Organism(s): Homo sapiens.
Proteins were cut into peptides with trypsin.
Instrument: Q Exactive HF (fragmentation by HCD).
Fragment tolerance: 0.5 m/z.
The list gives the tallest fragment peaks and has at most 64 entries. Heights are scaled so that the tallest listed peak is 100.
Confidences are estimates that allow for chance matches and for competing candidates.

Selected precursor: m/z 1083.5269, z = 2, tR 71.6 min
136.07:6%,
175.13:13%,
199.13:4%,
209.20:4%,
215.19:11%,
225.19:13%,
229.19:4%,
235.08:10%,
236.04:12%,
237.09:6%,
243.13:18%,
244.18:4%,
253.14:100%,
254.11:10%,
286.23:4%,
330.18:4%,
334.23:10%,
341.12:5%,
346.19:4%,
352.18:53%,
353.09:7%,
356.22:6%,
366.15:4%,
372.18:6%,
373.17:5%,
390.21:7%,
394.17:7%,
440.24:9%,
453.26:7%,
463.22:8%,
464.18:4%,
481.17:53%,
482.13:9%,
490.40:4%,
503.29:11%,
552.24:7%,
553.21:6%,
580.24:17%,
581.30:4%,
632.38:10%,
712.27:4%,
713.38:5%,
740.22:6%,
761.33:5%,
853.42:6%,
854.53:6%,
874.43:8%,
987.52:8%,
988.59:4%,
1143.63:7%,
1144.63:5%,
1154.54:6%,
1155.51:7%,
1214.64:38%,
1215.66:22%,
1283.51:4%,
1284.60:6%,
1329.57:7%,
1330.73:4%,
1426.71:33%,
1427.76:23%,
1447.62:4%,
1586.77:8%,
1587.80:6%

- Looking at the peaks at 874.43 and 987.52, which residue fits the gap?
  The two peaks differ by 113.09; this matches leucine or isoleucine (L/I), residue mass 113.08.

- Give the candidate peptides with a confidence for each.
  1. DHVEVC[Carbamidomethyl]PDAGVIIEELSQR | confident

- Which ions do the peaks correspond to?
  y(1) = 175.13, y(3) = 390.21, y(4) = 503.29, y(5) = 632.38, y(6) = 761.33, y(7) = 874.43, y(8) = 987.52, y(10) = 1143.63, y(11) = 1214.64, y(12) = 1329.57, y(13) = 1426.71, y(14) = 1586.77, b(2) = 253.14, b(3) = 352.18, b(4) = 481.17, b(5) = 580.24, b(6) = 740.22, y(2)-17 = 286.23, y(3)-18 = 372.18, b(2)-18 = 235.08, b(2)-17 = 236.04, b(3)-18 = 334.23, b(4)-18 = 463.22, a(2) = 225.19, a(4) = 453.26, a(5) = 552.24, a(6) = 712.27, b(3) M+1 = 353.09, b(4) M+1 = 482.13, b(5) M+1 = 581.30, y(8) M+1 = 988.59, y(10) M+1 = 1144.63, y(11) M+1 = 1215.66, y(12) M+1 = 1330.73, y(13) M+1 = 1427.76, y(14) M+1 = 1587.80

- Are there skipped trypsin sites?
  None present.

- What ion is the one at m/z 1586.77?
  m/z 1586.77 = y(14); the last 14 residues (CPDAGVIIEELSQR), charge 1+.